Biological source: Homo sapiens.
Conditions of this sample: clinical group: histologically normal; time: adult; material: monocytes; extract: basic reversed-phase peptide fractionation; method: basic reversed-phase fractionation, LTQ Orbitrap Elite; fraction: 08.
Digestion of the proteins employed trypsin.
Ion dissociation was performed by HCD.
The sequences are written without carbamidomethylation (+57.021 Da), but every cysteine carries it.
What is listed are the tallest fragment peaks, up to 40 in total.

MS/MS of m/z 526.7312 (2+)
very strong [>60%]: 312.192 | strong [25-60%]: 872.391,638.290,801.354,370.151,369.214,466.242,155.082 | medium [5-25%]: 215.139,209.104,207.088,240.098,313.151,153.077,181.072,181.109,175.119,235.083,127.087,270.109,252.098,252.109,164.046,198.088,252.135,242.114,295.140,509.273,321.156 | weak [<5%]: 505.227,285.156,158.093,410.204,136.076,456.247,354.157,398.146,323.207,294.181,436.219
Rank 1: [Carbamyl]-HAYGDQYR
Confidence: confident
Modified residues: carbamylation on the N-terminus | Formula: C45H61N15O15 | Monoisotopic mass: 1051.4472 Da | Taxon: Homo sapiens | Precursor neutral mass: 1051.448 Da
Labelled peaks: immonium Y at 136.076, a1 at 153.077, y1-NH3 at 158.093, y1 at 175.119, b1 at 181.072, b2 at 252.109, y2-NH3 at 321.156, y3 at 466.242, y5 at 638.290, y6 at 801.354, y7 at 872.391